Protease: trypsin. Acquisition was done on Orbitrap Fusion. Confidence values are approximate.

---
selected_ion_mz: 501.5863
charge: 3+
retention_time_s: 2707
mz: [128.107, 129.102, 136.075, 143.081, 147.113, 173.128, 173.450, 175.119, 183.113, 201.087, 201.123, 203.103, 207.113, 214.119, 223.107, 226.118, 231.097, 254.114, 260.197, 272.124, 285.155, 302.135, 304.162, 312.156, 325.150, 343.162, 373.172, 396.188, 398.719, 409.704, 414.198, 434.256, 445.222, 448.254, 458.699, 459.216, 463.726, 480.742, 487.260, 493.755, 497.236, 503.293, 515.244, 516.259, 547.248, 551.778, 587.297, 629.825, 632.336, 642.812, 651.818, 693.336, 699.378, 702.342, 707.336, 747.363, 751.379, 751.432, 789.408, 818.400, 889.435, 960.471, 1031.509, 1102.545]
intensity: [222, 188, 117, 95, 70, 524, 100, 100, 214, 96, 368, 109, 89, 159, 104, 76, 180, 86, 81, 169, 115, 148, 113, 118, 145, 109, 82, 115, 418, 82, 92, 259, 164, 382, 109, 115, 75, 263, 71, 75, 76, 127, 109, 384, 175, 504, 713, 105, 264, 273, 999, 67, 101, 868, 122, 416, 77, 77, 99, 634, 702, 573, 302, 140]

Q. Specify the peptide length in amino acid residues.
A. Residue count: 15.

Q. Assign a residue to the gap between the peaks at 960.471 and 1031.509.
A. The separation is 71.038, consistent with alanine (A) at residue mass 71.037.

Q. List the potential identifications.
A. VTEAAAAAADEAREK
Probability: 99%
Not ruled out: n/a

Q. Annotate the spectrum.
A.
* 129.10 = y1-18
* 143.08 = int(AA)
* 147.11 = y1
* 173.13 = a2
* 183.11 = b2-18
* 201.09 = int(EA)
* 201.12 = b2
* 203.10 = int(TE-28)
* 214.12 = int(AAA)
* 231.10 = int(TE)
* 254.11 = int(EAA-18)
* 272.12 = int(EAA)
* 285.16 = int(AAAA)
* 302.14 = int(TEA)
* 312.16 = b3-18
* 343.16 = int(EAAA)
* 373.17 = int(TEAA)
* 409.70 = y7^2+
* 445.22 = y8^2+
* 480.74 = y9^2+
* 503.29 = y4
* 516.26 = y10^2+
* 551.78 = y11^2+
* 587.30 = y12^2+
* 632.34 = y5
* 642.81 = y13-18^2+
* 651.82 = y13^2+
* 693.34 = y14-18^2+
* 702.34 = y14^2+
* 747.36 = y6
* 818.40 = y7
* 889.44 = y8
* 960.47 = y9
* 1031.51 = y10
* 1102.55 = y11

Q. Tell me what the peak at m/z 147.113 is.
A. What appears at m/z 147.113 is y1, namely the last residue (K), charge 1+.

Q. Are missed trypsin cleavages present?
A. Count: 1. Location: after R13.

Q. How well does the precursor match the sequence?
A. theoretical_mz=501.5864; error=-0.1 ppm.